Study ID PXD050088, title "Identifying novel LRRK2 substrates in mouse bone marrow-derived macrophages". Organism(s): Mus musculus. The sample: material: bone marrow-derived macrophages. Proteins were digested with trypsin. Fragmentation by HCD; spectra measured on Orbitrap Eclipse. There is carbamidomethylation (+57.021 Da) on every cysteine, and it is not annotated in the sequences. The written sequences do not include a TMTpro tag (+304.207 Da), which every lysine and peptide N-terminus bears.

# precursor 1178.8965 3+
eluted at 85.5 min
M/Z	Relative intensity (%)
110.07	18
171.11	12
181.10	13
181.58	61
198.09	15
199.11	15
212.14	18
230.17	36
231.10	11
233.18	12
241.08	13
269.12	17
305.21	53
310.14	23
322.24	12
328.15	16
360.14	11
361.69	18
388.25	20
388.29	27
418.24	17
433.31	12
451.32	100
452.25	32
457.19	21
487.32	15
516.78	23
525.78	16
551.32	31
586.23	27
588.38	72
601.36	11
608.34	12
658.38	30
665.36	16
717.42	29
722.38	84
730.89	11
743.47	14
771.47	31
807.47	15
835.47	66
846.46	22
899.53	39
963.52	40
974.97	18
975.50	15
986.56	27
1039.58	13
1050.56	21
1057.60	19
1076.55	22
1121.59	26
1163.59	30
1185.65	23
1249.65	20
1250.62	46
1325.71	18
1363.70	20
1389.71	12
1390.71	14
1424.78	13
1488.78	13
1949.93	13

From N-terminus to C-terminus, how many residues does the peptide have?
A total of 27 residues.

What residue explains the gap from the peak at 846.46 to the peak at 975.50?
For a gap of 129.04, the match is glutamate (E), with residue mass 129.04.

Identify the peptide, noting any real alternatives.
1) M(ox)VGGGLQSAQAS(ph)VPTEEELSSTEEEHK [98%]

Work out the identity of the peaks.
110.07: H immonium, 171.11: internal GL, 181.10: internal PT-H2O, 199.11: internal PT, 231.10: internal TE, 305.21: tag ion, 310.14: internal PTE-H2O, 328.15: internal PTE, 360.14: internal TEE, 433.31: y1-H2O, 451.32: y1, 452.25: b1, 457.19: internal PTEE, 487.32: b2-CH4SO, 551.32: b2, 586.23: internal PTEEE, 588.38: y2, 601.36: b4-CH4SO, 608.34: b3, 658.38: b5-CH4SO, 665.36: b4, 717.42: y3, 722.38: b5, 771.47: b6-CH4SO, 807.47: a6, 835.47: b6, 846.46: y4, 899.53: b7-CH4SO, 963.52: b7, 974.97: y14 2+, 975.50: y5, 986.56: b8-CH4SO, 1050.56: b8, 1057.60: b9-CH4SO, 1076.55: y6, 1121.59: b9, 1163.59: y7, 1185.65: b10-CH4SO, 1249.65: b10, 1250.62: y8, 1363.70: y9, 1389.71: b12-H3PO4, 1390.71: b12-H3PO4 isotope, 1488.78: b13-H3PO4

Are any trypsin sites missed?
The peptide contains none.

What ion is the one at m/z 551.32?
The identity of the m/z 551.32 peak is b2: the first 2 residues (MV), charge 1+.

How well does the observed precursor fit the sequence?
Theoretical m/z 1178.8983; mass error -1.5 ppm.

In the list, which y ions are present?
y1, y2, y3, y4, y5, y6, y7, y8, y9 and y14.